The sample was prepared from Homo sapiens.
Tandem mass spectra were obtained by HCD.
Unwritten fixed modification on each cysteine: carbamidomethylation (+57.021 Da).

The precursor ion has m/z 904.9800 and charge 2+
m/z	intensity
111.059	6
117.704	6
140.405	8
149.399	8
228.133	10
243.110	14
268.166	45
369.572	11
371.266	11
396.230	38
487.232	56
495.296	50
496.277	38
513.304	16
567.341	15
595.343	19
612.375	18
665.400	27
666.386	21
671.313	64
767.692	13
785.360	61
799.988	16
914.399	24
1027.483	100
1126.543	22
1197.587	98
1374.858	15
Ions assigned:
1027.483 → y9+
1197.587 → y11+
671.313 → y6+
785.360 → y7+
487.232 → y4+
495.296 → b5-H2O+
268.166 → b3-H2O+
496.277 → b5-NH3+
665.400 → b7-H2O+
914.399 → y8+
1126.543 → y10+
666.386 → b7-NH3+
595.343 → b6-NH3+
612.375 → b6+
513.304 → b5+
243.110 → y2+
228.133 → int. LN
Possible peptides:
#1 VSVLNVAVLENPSPFHS, almost certain, 99%
Elemental formula: C82H129N21O25
Calculated monoisotopic mass: 1807.9468 Da
Precursor mass error: -0.8 ppm
Source protein: Histone chaperone ASF1B (ASF1B, Q9NVP2)